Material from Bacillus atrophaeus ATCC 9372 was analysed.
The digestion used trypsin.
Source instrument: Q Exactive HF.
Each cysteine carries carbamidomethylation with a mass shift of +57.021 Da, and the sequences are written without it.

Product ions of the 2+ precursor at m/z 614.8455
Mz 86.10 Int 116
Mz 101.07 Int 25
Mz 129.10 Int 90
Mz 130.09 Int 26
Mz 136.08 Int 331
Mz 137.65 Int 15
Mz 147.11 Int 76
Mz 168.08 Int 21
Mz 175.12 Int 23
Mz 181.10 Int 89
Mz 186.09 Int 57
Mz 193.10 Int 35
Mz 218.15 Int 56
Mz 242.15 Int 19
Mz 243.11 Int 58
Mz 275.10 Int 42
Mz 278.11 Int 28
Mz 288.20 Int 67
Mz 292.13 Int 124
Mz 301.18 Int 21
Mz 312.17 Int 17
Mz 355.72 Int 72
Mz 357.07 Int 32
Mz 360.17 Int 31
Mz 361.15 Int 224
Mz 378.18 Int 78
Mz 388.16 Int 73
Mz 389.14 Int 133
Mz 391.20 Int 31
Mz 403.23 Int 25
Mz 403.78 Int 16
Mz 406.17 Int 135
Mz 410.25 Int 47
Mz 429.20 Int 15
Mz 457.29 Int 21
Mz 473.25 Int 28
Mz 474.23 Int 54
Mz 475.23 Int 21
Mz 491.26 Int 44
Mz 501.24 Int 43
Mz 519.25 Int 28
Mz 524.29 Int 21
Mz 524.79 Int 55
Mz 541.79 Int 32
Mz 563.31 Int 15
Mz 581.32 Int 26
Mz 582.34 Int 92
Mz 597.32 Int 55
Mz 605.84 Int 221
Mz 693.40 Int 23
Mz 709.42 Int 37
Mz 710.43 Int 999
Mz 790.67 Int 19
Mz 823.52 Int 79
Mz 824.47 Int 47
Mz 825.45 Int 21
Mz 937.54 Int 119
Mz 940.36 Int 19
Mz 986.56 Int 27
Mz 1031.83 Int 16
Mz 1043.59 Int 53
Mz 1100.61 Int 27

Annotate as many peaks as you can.
86.10: immonium L/I | 101.07: a1 | 129.10: y1-H2O | 130.09: y1-NH3 | 136.08: immonium Y | 147.11: y1 | 168.08: b2-H2O | 186.09: b2 | 243.11: b3 | 278.11: int(GGY) | 301.18: y3 | 355.72: y7^2+ | 378.18: a4 | 388.16: b4-H2O | 389.14: b4-NH3 | 406.17: b4 | 410.25: int(PGVR) | 457.29: y4 | 491.26: a5 | 501.24: b5-H2O | 519.25: b5 | 541.79: b11^2+ | 605.84: precursor-H2O^2+ | 693.40: y7-NH3 | 710.43: y7 | 823.52: y8 | 986.56: y9 | 1043.59: y10 | 1100.61: y11

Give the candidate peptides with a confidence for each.
QGGYIPGVRPGK 99%

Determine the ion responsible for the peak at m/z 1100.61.
m/z 1100.61 is labelled y11, which refers to the last 11 residues (GGYIPGVRPGK), charge 1+.

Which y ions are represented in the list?
y1, y3, y4, y7, y8, y9, y10 and y11.

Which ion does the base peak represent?
m/z 710.43 is assigned as y7, that is, the last 7 residues (PGVRPGK), charge 1+.